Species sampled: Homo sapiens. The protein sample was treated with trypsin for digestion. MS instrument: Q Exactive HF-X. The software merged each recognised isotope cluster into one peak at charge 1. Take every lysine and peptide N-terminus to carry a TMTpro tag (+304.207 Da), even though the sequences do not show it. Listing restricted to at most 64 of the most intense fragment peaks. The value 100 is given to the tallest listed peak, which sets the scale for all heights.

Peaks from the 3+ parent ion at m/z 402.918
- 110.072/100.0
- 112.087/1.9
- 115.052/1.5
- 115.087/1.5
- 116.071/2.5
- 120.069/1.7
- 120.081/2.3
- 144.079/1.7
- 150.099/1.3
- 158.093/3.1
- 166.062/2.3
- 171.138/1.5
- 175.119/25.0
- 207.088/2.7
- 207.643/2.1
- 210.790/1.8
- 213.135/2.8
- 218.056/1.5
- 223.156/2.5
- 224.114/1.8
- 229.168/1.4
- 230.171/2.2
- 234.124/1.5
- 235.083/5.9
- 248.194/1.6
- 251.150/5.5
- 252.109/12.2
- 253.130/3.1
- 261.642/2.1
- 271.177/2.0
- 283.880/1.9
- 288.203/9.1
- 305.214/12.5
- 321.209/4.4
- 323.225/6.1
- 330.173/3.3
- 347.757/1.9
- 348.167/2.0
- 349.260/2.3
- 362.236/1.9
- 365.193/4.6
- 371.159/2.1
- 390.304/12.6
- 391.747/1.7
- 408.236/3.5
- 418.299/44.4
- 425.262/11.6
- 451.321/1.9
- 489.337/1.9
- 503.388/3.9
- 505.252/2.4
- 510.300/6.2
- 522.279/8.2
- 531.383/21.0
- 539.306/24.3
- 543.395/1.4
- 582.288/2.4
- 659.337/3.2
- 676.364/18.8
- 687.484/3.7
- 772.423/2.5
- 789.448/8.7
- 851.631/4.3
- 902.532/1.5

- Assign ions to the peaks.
  175.119 [y1+ +R] | 288.203 [y2+ +L] | 425.262 [y3+ +H] | 213.135 [y3++] | 539.306 [y4+ +N] | 676.364 [y5+ +H] | 789.448 [y6+ +L] | 418.299 [b1+ +L] | 531.383 [b2+ +L] | 391.747 [b4++ +HN] | 158.093 [y1-NH3+] | 271.177 [y2-NH3+] | 408.236 [y3-NH3+] | 522.279 [y4-NH3+] | 261.642 [y4-NH3++] | 659.337 [y5-NH3+] | 330.173 [y5-NH3++] | 772.423 [y6-NH3+] | 390.304 [a1+] | 503.388 [a2+] | 223.156 [int. LH-CO] | 224.114 [int. HN-CO] | 251.150 [int. LH] | 252.109 [int. HN] | 365.193 [int. LHN] | 110.072 [imm H] | 112.087 [imm R-NH3] | 305.214 [whole tag]

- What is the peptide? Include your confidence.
  LLHNHLR, confident

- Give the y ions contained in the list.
  y1, y2, y3, y4, y5 and y6.

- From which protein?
  CLIP-associating protein 2 (CLASP2, O75122), residues 874 to 880.

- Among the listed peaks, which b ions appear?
  b1, b2 and b4.

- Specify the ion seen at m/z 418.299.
  Ion b1+ is the peak at m/z 418.299: the first residue (L), charge 1+.